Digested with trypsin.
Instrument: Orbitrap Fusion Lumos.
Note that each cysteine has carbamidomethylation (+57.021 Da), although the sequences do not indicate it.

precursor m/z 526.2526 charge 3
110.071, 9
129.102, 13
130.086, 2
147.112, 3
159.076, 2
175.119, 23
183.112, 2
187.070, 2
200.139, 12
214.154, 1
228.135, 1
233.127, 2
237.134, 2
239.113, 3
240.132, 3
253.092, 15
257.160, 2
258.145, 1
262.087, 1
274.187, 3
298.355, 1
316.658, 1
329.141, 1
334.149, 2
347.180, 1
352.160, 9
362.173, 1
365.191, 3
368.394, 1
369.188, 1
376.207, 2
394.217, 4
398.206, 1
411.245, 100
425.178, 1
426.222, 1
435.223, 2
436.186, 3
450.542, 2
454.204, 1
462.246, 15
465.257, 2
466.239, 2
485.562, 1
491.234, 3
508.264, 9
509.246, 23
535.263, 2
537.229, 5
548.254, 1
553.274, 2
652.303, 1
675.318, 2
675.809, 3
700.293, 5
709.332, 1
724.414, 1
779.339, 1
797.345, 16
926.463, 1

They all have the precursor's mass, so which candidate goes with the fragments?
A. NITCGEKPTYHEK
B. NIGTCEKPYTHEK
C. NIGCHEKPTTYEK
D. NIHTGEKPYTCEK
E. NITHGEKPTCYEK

D; NIHTGEKPYTCEK. Number of matched b and y ions: 3 for A, 3 for B, 3 for C, 10 for D and 7 for E.

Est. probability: 0.99
What each peak is: {"110.071": "imm(H)", "129.102": "y1-H2O", "130.086": "y1-NH3", "147.112": "y1", "200.139": "a2", "228.135": "b2", "258.145": "y2-H2O", "347.180": "b3-H2O", "365.191": "b3", "425.178": "int(HTGE)", "436.186": "y3", "450.542": "y11+++", "466.239": "b4", "537.229": "y4", "652.303": "b6", "675.318": "y11++", "700.293": "y5", "779.339": "y6-H2O", "797.345": "y6"}